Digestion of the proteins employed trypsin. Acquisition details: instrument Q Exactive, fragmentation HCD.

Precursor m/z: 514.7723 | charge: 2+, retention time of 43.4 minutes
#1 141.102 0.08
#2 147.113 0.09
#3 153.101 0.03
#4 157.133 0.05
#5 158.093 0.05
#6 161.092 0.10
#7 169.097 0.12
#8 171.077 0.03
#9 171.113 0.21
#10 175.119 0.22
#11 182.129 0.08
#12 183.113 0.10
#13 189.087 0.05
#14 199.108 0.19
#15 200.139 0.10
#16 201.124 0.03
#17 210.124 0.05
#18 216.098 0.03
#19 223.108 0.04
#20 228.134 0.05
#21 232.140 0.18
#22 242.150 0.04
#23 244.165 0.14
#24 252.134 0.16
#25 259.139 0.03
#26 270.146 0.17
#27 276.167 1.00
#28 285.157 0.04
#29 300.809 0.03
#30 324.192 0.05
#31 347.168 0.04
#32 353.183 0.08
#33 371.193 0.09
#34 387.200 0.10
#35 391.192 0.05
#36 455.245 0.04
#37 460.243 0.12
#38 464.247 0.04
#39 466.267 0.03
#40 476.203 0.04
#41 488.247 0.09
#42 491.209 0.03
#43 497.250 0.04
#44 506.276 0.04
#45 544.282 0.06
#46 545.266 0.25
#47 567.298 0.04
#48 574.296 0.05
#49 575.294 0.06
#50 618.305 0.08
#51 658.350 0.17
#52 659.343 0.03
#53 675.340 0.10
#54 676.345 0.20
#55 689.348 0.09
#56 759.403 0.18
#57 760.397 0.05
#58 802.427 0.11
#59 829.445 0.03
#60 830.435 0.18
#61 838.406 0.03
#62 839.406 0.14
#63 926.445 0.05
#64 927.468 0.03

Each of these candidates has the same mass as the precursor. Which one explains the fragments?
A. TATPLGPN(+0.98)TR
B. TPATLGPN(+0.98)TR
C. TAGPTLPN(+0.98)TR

Candidate B, TPATLGPN(+0.98)TR.

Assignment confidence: 99%
Explained peaks: internal PA-CO 141.102 | y1-NH3 158.093 | internal PA 169.097 | a2 171.113 | y1 175.119 | b2 199.108 | a3 242.150 | b3-H2O 252.134 | y2-NH3 259.139 | b3 270.146 | y2 276.167 | b4-H2O 353.183 | b4 371.193 | y3 391.192 | y9-H2O++ 455.245 | y9++ 464.247 | b5-H2O 466.267 | y4 488.247 | y5 545.266 | y6 658.350 | y7 759.403 | y8 830.435